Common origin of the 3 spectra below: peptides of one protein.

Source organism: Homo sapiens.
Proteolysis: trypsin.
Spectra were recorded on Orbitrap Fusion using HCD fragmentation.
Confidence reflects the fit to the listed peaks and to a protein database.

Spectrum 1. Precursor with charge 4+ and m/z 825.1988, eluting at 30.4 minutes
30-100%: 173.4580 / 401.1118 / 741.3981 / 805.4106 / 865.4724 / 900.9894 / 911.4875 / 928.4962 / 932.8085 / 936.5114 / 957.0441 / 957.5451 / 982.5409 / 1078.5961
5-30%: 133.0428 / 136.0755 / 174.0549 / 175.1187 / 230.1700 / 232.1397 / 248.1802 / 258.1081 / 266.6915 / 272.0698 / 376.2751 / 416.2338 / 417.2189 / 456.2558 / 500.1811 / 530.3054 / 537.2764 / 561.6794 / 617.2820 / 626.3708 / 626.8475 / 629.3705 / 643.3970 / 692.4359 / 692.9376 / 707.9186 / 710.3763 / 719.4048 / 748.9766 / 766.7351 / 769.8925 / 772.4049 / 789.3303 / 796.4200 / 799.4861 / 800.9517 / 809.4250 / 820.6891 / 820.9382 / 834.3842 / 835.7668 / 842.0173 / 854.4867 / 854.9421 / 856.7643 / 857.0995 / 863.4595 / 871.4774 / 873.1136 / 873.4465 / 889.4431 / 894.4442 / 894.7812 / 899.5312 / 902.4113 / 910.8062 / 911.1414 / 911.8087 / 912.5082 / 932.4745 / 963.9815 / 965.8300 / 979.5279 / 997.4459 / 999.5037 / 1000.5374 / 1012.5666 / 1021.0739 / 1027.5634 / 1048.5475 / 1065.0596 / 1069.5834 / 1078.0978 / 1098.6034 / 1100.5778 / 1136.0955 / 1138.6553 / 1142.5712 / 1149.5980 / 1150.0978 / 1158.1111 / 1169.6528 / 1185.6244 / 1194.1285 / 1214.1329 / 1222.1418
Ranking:
1. [TMT6plex]-AAIEQSVK[TMT6plex]EGEEAAQEAAVGQNVIGQGR [probable, 90%]
Ion assignments:
mz,ion
928.4962,y9
936.5114,b14^2+
900.9894,b13^2+
865.4724,b12^2+
820.9382,p-NH3^4+
1027.5634,y10
1136.0955,b18^2+
643.3970,b8^2+
820.6891,p-H2O^4+
417.2189,y4
530.3054,y5
1100.5778,b17^2+
1000.5374,b15^2+
707.9186,b9^2+
230.1700,tag ion
800.9517,b11^2+
1065.0596,b16^2+
1098.6034,y11
871.4774,y8
175.1187,y1
1185.6244,b19^2+
1214.1329,b20^2+
232.1397,y2
629.3705,y6

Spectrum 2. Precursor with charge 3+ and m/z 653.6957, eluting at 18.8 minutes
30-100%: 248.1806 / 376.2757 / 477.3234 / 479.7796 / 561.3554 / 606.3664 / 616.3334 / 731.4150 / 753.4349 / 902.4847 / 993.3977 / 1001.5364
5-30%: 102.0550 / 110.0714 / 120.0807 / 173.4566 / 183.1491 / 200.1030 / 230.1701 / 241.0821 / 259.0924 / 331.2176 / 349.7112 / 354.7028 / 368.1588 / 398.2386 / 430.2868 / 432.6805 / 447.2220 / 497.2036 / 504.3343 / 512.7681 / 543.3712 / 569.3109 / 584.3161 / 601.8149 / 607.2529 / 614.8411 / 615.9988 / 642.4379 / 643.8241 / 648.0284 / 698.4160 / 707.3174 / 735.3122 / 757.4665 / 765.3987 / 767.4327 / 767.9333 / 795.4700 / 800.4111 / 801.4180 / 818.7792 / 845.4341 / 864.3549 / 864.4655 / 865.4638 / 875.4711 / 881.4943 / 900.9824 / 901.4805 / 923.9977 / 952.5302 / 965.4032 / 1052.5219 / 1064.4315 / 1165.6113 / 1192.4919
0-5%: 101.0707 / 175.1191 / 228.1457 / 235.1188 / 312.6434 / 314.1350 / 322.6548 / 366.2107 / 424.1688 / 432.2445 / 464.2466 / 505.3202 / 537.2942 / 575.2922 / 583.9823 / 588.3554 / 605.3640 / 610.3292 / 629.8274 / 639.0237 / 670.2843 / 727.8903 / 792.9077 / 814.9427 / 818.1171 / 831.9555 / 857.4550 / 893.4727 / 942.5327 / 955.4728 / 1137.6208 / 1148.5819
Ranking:
1. [TMT6plex]-TVLVDEDARPEEK[TMT6plex] [confident, 99%]
Ion assignments:
mz,ion
479.7796,y6^2+
1001.5364,b7
376.2757,y1
731.4150,y4
230.1701,tag ion
757.4665,b5
601.8149,y8^2+
543.3712,b3
430.2868,b2
102.0550,E immonium
648.0284,p-NH3^3+
642.4379,b4
765.3987,y11^2+
331.2176,b1
614.8411,b9^2+
366.2107,y4^2+
505.3202,y2
814.9427,y12^2+
537.2942,y7^2+
727.8903,b11^2+
Likely also present: [TMT6plex]-LPSEFSQFPHGQK[TMT6plex] (3+, m/z 654.03): y2 504.3343, y3 561.3554, y4 698.4160, y5 795.4700, y6 942.5327, b8 1165.6113

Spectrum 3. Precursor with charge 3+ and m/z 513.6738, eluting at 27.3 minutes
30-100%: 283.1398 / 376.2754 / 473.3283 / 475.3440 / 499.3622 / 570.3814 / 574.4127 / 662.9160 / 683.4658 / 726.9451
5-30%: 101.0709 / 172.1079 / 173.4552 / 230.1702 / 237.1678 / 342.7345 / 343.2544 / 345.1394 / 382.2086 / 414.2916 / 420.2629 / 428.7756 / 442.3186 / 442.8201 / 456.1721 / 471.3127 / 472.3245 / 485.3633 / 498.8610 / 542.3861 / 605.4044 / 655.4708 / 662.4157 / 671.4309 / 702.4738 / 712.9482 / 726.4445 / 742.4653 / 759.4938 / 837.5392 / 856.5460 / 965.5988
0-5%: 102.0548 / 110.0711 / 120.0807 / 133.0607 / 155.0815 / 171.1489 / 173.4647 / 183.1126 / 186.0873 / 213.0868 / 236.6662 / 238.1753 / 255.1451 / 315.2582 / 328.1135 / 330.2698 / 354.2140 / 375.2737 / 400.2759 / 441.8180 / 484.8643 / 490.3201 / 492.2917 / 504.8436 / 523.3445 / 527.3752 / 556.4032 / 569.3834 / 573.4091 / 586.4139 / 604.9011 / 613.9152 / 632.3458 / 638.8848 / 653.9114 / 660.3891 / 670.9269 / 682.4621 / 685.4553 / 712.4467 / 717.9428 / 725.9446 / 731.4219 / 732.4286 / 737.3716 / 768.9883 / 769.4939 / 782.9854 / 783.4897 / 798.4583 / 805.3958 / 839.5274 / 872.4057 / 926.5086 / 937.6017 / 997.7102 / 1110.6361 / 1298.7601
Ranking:
1. [TMT6plex]-LGAVLPGQVVK[TMT6plex] [confident, 99%]
Ion assignments:
mz,ion
683.4658,b5
475.3440,y2
570.3814,b4
376.2754,y1
283.1398,internal-PGQ
574.4127,y3
471.3127,b3
230.1702,tag ion
759.4938,y5
965.5988,b8
856.5460,y6
428.7756,y6^2+
542.3861,a4
655.4708,a5
837.5392,b7
101.0709,Q immonium
382.2086,internal-PGQV
702.4738,y4
343.2544,b1
742.4653,y5-NH3
420.2629,y6-NH3^2+
400.2759,b2
937.6017,a8
315.2582,a1
556.4032,y3-H2O
238.1753,y2^2+

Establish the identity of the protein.
Hydrocephalus-inducing protein homolog (HYDIN, Q4G0P3).